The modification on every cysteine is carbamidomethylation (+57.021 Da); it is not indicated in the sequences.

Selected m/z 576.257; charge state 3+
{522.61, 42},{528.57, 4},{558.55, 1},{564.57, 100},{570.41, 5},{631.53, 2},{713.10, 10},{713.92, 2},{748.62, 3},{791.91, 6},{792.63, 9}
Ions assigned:
y12²⁺	713.10
y14²⁺	791.91
precursor-H2O³⁺	570.41
y14³⁺	528.57
y13²⁺	748.62
Assignment: GSSAYDAFEADDIHTK
How sure: very likely
Elemental formula: C74H107N19O29; Calculated mass: 1725.7482 Da; Matched intensity: 15%; Backbone bonds with an ion: 3 of 15; Precursor neutral mass: 1725.749 Da; Order not shown by the fragments: G1-S2, Y5-K16

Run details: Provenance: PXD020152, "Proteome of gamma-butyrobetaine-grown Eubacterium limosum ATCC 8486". The sample originates from Eubacterium limosum. Recorded for this sample: strain: ATCC 8486; genome: CP019962.1; material: cells; treatment: gamma-butyrobetaine as growth substrate; dose: 50 mM; medium: defined anaerobic low salt medium. Enzyme: trypsin. The instrument was Orbitrap Fusion. The fragment scans are low resolution (about ±0.5 m/z).